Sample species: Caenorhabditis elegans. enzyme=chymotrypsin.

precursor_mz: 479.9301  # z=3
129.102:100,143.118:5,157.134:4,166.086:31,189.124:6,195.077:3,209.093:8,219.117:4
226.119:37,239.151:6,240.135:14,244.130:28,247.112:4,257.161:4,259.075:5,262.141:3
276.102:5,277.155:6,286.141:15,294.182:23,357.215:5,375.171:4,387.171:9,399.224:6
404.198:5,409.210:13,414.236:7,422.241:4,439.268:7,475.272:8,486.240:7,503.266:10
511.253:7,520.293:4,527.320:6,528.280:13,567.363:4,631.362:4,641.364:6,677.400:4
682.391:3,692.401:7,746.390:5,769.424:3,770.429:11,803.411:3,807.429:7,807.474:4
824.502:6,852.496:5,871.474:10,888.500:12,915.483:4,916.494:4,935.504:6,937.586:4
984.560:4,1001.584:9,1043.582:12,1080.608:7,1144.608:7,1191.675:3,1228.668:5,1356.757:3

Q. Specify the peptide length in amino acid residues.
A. Peptide length = 12 residues.

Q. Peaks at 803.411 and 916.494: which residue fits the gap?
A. The spacing comes out at 113.083. That corresponds to leucine or isoleucine (L/I), residue mass 113.084.

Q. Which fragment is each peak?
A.
ion	m/z
y1	166.086
b2-H2O	239.151
b2-NH3	240.135
b2	257.161
y2-NH3	277.155
int DGL	286.141
y2	294.182
int LDK	357.215
int QM(+15.99)V	375.171
b3-NH3	387.171
int DGLL	399.224
b3	404.198
y3	409.210
int KDGL	414.236
b4-CH4SO	439.268
a4	475.272
b4-NH3	486.240
b4	503.266
b5-CH4SO	567.363
b5	631.362
b6-CH4SO	682.391
y6	692.401
b6	746.390
b7	803.411
y7	807.429
b8-CH4SO	852.496
a8	888.500
b8	916.494
b10-CH4SO	1080.608
b10	1144.608

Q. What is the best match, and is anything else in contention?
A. KQM(+15.99)VKDGLLDKF
ID confidence: 0.99
Next best: nothing close

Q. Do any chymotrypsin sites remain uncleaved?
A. It contains 2, located after L8 and L9.

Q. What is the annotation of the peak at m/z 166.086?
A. Assignment for m/z 166.086: y1, i.e. the last residue (F), charge 1+.

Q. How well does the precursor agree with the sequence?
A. Calculated m/z 479.9305 implies an error of -0.9 ppm.

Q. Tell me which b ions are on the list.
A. b2, b3, b4, b5, b6, b7, b8 and b10.